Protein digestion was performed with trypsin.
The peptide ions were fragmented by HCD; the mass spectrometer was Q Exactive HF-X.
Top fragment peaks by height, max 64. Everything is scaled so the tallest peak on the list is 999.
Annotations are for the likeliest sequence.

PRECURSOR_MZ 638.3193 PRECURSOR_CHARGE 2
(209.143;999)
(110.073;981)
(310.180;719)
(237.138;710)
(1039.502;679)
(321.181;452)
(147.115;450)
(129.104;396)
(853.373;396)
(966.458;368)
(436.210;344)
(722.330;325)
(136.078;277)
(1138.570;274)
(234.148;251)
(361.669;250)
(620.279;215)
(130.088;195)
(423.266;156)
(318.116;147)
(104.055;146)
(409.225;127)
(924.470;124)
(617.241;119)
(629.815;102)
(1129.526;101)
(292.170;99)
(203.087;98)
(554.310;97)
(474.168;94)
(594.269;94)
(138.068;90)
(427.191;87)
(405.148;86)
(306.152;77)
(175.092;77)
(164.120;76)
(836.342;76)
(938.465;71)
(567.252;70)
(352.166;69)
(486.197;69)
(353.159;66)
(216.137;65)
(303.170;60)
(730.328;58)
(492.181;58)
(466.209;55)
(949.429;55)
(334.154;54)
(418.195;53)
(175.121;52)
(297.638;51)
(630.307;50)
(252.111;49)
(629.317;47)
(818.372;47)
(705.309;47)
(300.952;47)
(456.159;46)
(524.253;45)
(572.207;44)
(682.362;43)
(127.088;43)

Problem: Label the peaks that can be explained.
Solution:
147.115 → y1 +K
310.180 → y2 +Y
423.266 → y3 +I
554.310 → y4 +M
682.362 → y5 +Q
924.470 → y7 +NQ
1039.502 → y8 +D
1138.570 → y9 +V
237.138 → b2 +HV
352.166 → b3 +D
466.209 → b4 +N
594.269 → b5 +Q
297.638 → b5^2+
722.330 → b6 +Q
361.669 → b6^2+
853.373 → b7 +M
427.191 → b7^2+
966.458 → b8 +I
1129.526 → b9 +Y
129.104 → y1-H2O
130.088 → y1-NH3
292.170 → y2-H2O
334.154 → b3-H2O
705.309 → b6-NH3
353.159 → b6-NH3^2+
836.342 → b7-NH3
949.429 → b8-NH3
209.143 → a2
938.465 → a8
629.317 → prec-H2O^2+
486.197 → int(DNQQ)
104.055 → immonium M
110.073 → immonium H
136.078 → immonium Y

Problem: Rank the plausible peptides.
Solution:
#1 HVDNQQMIYK, probability 99%